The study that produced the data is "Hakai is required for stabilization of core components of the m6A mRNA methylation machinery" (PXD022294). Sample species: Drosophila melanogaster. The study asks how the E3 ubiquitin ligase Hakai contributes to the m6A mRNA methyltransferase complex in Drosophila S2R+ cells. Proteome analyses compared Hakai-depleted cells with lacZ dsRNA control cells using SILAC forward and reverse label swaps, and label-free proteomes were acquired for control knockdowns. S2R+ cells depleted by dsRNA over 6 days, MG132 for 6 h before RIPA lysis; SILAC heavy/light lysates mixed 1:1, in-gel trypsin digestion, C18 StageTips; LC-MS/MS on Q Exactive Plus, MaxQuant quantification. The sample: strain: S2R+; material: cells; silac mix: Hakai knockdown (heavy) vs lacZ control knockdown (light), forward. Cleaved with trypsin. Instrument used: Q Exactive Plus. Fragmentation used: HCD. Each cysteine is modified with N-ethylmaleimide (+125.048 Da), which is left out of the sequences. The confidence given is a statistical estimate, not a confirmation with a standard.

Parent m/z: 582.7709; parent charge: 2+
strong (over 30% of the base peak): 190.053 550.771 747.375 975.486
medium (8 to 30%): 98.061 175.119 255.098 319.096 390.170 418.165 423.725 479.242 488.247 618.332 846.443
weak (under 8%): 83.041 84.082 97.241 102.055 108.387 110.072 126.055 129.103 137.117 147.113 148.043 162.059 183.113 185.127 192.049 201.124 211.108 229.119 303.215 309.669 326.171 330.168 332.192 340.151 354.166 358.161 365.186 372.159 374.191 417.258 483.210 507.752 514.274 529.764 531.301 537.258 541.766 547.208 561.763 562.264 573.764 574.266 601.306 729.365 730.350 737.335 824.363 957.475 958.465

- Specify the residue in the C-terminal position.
  Arginine, written R.

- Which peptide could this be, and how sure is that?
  {"(+42.01)-M(+15.99)EVESNNKR": "very strong"}

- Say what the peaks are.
  175.119 (y1+), 303.215 (y2+), 417.258 (y3+), 531.301 (y4+), 618.332 (y5+), 309.669 (y5++), 747.375 (y6+), 374.191 (y6++), 846.443 (y7+), 423.725 (y7++), 975.486 (y8+), 488.247 (y8++), 190.053 (b1+), 319.096 (b2+), 418.165 (b3+), 547.208 (b4+), 514.274 (y4-NH3+), 601.306 (y5-NH3+), 729.365 (y6-H2O+), 730.350 (y6-NH3+), 365.186 (y6-H2O++), 957.475 (y8-H2O+), 958.465 (y8-NH3+), 479.242 (y8-H2O++), 255.098 (b2-CH4SO+), 354.166 (b3-CH4SO+), 483.210 (b4-CH4SO+), 162.059 (a1+), 390.170 (a3+), 550.771 (prec-CH4SO++), 573.764 (prec-H2O++), 201.124 (internal-EV-CO), 211.108 (internal-EV-H2O), 229.119 (internal-EV), 340.151 (internal-EVE-H2O), 358.161 (internal-EVE), 84.082 (Imm-K-NH3), 102.055 (Imm-E), 574.266 (prec-H2O++ M+1)

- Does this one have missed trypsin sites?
  1, namely after K8.

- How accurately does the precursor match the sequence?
  The calculated value is m/z 582.7693, and the resulting error is +2.7 ppm.